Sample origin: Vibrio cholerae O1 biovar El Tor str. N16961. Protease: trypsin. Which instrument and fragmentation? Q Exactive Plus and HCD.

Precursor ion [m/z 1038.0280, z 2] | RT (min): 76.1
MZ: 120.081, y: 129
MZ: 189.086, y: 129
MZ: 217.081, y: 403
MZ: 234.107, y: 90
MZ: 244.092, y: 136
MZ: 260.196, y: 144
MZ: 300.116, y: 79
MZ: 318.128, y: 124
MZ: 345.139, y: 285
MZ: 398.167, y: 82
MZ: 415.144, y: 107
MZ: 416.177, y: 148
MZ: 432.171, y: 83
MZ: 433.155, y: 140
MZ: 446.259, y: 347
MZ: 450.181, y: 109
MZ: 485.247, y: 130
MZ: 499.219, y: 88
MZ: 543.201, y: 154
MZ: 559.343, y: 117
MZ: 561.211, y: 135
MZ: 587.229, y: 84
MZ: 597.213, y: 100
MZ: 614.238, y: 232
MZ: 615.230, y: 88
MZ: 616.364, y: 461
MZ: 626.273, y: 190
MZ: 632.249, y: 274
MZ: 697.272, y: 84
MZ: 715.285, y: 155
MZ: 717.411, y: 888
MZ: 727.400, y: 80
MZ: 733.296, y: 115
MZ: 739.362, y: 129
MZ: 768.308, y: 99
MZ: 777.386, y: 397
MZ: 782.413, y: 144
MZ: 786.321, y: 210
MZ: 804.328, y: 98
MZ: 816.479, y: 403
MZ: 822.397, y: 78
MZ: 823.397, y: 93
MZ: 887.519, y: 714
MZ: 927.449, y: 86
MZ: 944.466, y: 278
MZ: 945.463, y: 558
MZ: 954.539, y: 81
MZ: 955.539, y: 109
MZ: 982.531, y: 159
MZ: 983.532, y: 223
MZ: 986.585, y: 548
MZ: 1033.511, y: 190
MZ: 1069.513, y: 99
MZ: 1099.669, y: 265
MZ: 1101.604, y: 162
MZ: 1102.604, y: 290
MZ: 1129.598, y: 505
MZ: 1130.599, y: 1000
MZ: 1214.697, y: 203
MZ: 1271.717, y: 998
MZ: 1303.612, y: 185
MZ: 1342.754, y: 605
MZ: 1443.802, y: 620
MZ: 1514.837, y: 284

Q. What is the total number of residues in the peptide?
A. A total of 21 residues.

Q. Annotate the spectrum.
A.
1271.717 y13
717.411 y7
887.519 y9
1443.802 y15
1342.754 y14
986.585 y10
616.364 y6
217.081 b2
816.479 y8
446.259 y4
345.139 int. TDQ
1514.837 y16
632.249 b6
1099.669 y11
614.238 b6-H2O
786.321 b8-H2O
1214.697 y12
715.285 b7-H2O
543.201 b5-H2O
416.177 int. TDQA
260.196 y2
433.155 b4
244.092 int. DQ
561.211 b5
189.086 a2
318.128 b3
559.343 y5
733.296 b7
415.144 b4-H2O
804.328 b8
300.116 b3-H2O

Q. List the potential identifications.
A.
#1 SETDQATAGDIVAVTGLGELK	0.99

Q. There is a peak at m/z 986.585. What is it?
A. The signal at m/z 986.585 is annotated y10: the last 10 residues (VAVTGLGELK), charge 1+.

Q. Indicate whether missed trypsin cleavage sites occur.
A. Zero.

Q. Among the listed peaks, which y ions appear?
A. y2, y4, y5, y6, y7, y8, y9, y10, y11, y12, y13, y14, y15 and y16.